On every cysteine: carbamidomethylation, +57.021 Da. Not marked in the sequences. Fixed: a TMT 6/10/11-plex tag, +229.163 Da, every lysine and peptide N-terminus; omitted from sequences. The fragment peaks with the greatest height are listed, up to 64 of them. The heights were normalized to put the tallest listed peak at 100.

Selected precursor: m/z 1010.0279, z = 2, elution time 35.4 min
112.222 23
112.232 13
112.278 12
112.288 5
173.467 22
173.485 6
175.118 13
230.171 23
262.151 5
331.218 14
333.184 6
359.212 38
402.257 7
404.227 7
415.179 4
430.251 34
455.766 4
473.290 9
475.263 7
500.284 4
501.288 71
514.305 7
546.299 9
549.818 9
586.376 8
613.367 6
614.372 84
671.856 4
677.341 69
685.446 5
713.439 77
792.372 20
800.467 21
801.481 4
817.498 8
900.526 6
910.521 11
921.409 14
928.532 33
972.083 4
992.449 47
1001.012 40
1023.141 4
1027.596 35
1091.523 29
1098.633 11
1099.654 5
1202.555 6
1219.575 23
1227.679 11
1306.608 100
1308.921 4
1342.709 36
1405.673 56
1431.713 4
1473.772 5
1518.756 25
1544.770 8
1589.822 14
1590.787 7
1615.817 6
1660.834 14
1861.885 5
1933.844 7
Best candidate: EAALVSQVAEDMAAAASR
Probability: 0.99
Modifications: only the fixed ones
Elemental formula: C81[13C]4H144N23[15N]O30S
Share of listed intensity explained: 84%
Backbone bonds with an ion: 17 of 17
Protein match: Acyl-coenzyme A oxidase (CHLRE_16g687350v5, A0A2K3CUM5)
Annotated peaks:
y1 175.118
y2 262.151
y3 333.184
y4 404.227
y5 475.263
y6 546.299
y7 677.341
y8 792.372
y9 921.409
y10 992.449
y11 1091.523
y12 1219.575
y13 1306.608
y14 1405.673
y15 1518.756
y17 1660.834
b1 359.212
b2 430.251
b3 501.288
b4 614.372
b5 713.439
b6 800.467
b7 928.532
b8 1027.596
b9 1098.633
b10 1227.679
b11 1342.709
b13 1544.770
b14 1615.817
y12-17 1202.555
b7-18 910.521
a1 331.218
a2 402.257
a3 473.290
a4 586.376
a5 685.446
precursor-18^2 1001.012
tag ion 230.171

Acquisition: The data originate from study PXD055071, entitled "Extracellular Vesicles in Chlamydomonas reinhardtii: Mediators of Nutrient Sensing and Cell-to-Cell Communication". Sample source (organism): Chlamydomonas reinhardtii. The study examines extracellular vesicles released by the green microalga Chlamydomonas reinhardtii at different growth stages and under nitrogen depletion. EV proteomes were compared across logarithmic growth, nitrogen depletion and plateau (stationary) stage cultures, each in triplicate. Conditions of this sample: material: extracellular vesicles from culture medium. Protein cleavage by trypsin. Spectra were recorded on Orbitrap Fusion using HCD fragmentation.